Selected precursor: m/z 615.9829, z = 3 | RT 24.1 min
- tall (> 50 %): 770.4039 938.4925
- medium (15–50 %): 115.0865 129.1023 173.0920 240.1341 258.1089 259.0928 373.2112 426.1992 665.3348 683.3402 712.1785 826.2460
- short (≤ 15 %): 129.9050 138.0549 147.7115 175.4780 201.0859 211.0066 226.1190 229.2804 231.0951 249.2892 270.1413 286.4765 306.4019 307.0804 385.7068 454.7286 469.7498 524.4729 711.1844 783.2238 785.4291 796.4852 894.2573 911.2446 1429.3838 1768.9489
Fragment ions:
ion	m/z
y(3)+ +PEK	373.2112
y(7)+	770.4039
y(7)++	385.7068
y(9)+ +PA	938.4925
y(9)++	469.7498
b(6)+	683.3402
b(8)++ +PQ	454.7286
y(1)-H2O+	129.1023
b(2)-H2O+	240.1341
b(6)-H2O+	665.3348
AT internal	173.0920
AE internal	201.0859
QP internal	226.1190
EQ internal	258.1089
PAEQ internal	426.1992
Suggested sequence: EKPAEQPQPAPATQPEK 90%
Mods: none; Elemental formula: C80H128N22O28; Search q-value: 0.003; Precursor neutral mass: 1844.927 Da

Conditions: The sample was taken from Streptococcus pneumoniae. Sample details: strain: CCUG 17113; material: intact cells (surface-shaved peptides); medium: Columbia agar with 5% horse blood; time: 18 h (stationary phase); extract: trypsin surface shaving; method: Orbitrap Fusion Lumos, DDA. Enzyme: trypsin.